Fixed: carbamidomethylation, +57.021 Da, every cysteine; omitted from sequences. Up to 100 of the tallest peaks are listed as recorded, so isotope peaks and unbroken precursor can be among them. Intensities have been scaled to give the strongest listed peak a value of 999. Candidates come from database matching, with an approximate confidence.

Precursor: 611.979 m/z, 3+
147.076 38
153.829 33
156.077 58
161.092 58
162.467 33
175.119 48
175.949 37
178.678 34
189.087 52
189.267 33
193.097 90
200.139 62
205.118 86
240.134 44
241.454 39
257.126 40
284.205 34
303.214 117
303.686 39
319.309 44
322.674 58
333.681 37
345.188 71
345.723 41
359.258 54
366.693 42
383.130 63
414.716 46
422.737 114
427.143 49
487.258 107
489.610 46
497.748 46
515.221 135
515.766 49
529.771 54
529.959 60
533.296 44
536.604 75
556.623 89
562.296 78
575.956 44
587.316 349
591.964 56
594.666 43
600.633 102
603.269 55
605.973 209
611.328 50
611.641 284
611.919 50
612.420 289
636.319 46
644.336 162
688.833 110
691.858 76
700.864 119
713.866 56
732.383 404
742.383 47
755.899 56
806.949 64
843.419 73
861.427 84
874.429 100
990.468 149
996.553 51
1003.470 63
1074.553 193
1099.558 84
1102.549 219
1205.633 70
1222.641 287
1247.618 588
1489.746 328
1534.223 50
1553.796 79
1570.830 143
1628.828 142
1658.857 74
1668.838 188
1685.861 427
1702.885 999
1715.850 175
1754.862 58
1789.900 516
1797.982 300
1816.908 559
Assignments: 732.38 = y(6), 366.69 = y(6)++, 861.43 = y(7) +E, 990.47 = y(8) +E, 1247.62 = y(10) +TR, 688.83 = y(11)++ +E, 1489.75 = y(12) +I, 189.09 = b(2) +TS, 345.19 = b(3) +R, 587.32 = b(5) +IE, 422.74 = b(7)++ +TR, 487.26 = b(8)++ +E, 1102.55 = b(9) +E, 1570.83 = b(13), 843.42 = y(7)-H2O, 1628.83 = y(13)-NH3, 1715.85 = y(14)-NH3, 1553.80 = b(13)-NH3, 161.09 = a(2), 1074.55 = a(9), 605.97 = prec-H2O+++
Match: TSRIETREEPSRKNM
Assignment confidence: 99%
Lower-ranked matches: none
PTMs: none | Elemental formula: C73H128N26O27S | Matched intensity: 33% | Backbone bonds with an ion: 8 of 14 | Source protein: Vitellogenin-6 (vit-6, P18948) | Measured neutral mass: 1832.915 Da | Cleavage: one end was not made by the enzyme | Order not fixed by the main ion series: T1-S2, T6-R7, P10-K13, N14-M15

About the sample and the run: Sample organism: Caenorhabditis elegans. Sample conditions: strain: syp-4::ha(ie29); gfp::cosa-1(meIs8); genotype: HA-tagged SYP-4, GFP-tagged COSA-1; material: meiotic nuclei from germline; time: young adult (48 hours after L1); medium: peptone-enriched nematode growth medium with E. coli OP50; treatment: bait: anti-HA antibody (SYP-4::HA); extract: anti-HA immunoprecipitation, in-gel digestion. For digestion, chymotrypsin was used.